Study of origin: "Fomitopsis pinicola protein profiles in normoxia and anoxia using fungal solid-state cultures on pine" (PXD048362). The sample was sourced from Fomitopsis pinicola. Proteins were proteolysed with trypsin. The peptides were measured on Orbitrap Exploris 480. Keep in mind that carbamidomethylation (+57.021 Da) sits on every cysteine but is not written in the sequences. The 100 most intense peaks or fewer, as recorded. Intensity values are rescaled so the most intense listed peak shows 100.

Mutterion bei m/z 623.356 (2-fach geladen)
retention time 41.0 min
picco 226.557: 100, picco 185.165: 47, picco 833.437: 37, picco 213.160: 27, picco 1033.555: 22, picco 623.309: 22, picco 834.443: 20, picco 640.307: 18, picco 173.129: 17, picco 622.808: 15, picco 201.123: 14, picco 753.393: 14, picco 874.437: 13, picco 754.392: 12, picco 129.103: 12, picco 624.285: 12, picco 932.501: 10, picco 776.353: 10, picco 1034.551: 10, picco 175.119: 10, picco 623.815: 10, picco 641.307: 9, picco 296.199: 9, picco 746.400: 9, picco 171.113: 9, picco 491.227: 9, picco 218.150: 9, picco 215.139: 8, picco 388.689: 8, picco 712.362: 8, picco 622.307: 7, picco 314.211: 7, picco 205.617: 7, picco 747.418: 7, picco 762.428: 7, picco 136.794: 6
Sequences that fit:
* VLTVSGSVEGVAK	0.90
Theoretical neutral mass: 1244.6976 Da; Intensity explained: 44%; Neutral mass: 1244.697 Da; Residues whose order the peaks leave open: V1-L2, G6-V11, A12-K13
Marked peaks: 129.103 = y1-H2O | 171.113 = internal VA | 185.165 = a2 | 201.123 = y2-NH3 | 213.160 = b2 | 215.139 = internal LT | 218.150 = y2 | 296.199 = b3-H2O | 314.211 = b3 | 746.400 = y8 | 833.437 = y9 | 834.443 = y9 M+1 | 932.501 = y10 | 1033.555 = y11 | 1034.551 = y11 M+1